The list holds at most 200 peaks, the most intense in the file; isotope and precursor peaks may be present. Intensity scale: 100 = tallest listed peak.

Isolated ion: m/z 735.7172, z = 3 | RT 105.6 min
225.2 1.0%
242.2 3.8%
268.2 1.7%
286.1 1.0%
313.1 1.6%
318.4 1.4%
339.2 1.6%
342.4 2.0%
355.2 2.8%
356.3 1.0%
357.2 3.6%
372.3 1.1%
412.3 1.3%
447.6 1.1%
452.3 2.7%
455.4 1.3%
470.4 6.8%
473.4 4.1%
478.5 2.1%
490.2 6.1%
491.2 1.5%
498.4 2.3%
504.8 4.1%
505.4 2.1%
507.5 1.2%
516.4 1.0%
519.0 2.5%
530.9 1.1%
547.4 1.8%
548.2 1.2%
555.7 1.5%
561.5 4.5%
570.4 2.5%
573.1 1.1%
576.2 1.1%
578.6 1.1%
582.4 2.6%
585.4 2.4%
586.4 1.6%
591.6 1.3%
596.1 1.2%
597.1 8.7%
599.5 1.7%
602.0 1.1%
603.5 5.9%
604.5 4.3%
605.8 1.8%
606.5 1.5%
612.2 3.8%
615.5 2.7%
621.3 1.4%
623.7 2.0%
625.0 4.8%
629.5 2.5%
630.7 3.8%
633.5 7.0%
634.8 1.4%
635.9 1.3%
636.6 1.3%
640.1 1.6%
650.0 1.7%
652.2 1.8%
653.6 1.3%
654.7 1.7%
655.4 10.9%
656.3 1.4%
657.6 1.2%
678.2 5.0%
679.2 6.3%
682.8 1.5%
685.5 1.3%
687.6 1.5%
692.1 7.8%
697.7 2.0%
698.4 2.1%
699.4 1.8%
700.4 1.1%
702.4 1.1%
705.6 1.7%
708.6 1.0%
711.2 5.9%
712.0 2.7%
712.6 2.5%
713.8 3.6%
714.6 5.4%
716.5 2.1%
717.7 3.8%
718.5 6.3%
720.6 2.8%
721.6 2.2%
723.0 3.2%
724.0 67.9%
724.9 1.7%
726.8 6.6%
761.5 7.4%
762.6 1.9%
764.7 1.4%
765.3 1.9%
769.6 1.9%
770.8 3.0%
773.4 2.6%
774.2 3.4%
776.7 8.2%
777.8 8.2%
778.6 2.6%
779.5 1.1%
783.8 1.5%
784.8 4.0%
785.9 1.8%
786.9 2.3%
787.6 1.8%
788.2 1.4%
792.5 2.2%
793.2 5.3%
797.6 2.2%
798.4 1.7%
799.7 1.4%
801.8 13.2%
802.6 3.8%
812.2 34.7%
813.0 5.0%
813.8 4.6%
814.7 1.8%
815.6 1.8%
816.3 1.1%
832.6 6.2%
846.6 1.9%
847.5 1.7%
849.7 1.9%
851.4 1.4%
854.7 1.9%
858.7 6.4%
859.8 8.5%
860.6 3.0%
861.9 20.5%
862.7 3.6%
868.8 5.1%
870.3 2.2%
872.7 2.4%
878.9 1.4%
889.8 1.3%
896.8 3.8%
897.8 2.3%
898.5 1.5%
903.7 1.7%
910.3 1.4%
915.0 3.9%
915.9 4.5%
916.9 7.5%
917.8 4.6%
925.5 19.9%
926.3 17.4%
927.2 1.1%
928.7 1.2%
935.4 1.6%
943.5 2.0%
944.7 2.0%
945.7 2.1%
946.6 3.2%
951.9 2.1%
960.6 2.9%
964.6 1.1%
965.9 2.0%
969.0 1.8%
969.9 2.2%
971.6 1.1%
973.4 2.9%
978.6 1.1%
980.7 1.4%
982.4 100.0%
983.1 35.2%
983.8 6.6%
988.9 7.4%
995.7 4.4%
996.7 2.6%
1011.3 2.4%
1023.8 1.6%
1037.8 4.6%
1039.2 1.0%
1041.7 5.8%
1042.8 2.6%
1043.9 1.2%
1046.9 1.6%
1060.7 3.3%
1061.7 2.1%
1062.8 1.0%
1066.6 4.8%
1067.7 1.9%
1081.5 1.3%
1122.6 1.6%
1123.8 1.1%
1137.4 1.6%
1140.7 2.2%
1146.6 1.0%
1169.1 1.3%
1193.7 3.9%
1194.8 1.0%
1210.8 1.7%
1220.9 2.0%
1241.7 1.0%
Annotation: 470.4 is y4, 633.5 is y5 +Y, 761.5 is y6 +Q, 832.6 is y7 +A, 995.7 is y8 +Y, 1066.6 is y9 +A, 801.8 is y15++, 603.5 is b5, 925.5 is b17++, 597.1 is b12-H2O++, 859.8 is b16-H2O++, 762.6 is y6 isotope, 996.7 is y8 isotope, 1067.7 is y9 isotope
ID: QTFLLGGGHDIAYAQYLATR[Label:13C(6)15N(4)]
ID confidence: near certain, 99%
Lower-ranked matches: none found
Chemical formula: C94[13C]6H151N23[15N]4O29
Error: +2.0 ppm
Explained intensity: 12%
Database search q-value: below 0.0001
From protein: Formimidoylglutamase (hutG, A6QJH5)
Measured neutral mass: 2204.130 Da
Order taken from the database: Q1-L5, G6-I11, A18-R20

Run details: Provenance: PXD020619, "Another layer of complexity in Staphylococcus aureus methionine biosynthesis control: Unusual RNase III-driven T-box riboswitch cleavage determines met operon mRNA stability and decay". Origin (species): Staphylococcus aureus subsp. aureus str. Newman. Enzyme used for proteolysis: trypsin. Fragmentation technique: CID. The fragment scans are low resolution (about ±0.5 m/z).